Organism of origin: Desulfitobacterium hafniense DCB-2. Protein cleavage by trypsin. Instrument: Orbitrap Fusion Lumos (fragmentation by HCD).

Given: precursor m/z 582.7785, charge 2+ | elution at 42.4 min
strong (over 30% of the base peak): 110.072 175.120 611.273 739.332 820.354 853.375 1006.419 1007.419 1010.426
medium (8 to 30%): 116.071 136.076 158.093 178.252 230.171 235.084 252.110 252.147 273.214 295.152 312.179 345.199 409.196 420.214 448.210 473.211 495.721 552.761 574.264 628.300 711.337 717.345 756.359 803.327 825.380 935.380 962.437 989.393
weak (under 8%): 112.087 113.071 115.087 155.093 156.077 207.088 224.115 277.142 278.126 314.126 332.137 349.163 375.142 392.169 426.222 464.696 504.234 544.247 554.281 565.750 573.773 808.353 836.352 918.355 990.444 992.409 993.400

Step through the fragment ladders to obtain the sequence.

Precursor at m/z 582.7785 and 2+, hence neutral mass 1163.542 Da.

y ions in order from the C-terminus, measured from water plus a proton (19.018):
y1 175.120: +156.102 = R
y2 312.179: +137.059 = H
y3 426.222: +114.043 = N
y4 554.281: +128.059 = Q
y5 717.345: +163.064 = Y
y6 820.354: +103.009 = C
Intact peptide (MH+) less the final y ion: 344.20 = D with the terminal +229.16

The b ladder begins at 1.007 (a proton) and is read from the N-terminus:
b1 345.199: +344.192 = D with the terminal +229.16
b2 448.210: +103.011 = C
b3 611.273: +163.063 = Y
b4 739.332: +128.059 = Q
b5 853.375: +114.043 = N
b6 990.444: +137.069 = H
Spacing between the final b ion and MH+ minus water: 156.10 = R

Spectrum assigned to [TMT6plex]-DCYQNHR (calc. 1163.534 Da).

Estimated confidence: 99%
What each peak is:
175.120	y1
312.179	y2
426.222	y3
554.281	y4
717.345	y5
820.354	y6
345.199	b1
448.210	b2
611.273	b3
739.332	b4
853.375	b5
990.444	b6
495.721	b6 2+
158.093	y1-NH3
295.152	y2-NH3
409.196	y3-NH3
803.327	y6-NH3
836.352	b5-NH3
420.214	a2
711.337	a4
825.380	a5
962.437	a6
573.773	precursor-H2O 2+
574.264	precursor-NH3 2+
224.115	internal-NH-CO
252.110	internal-NH
110.072	immonium H
112.087	immonium R-NH3
136.076	immonium Y
230.171	intact tag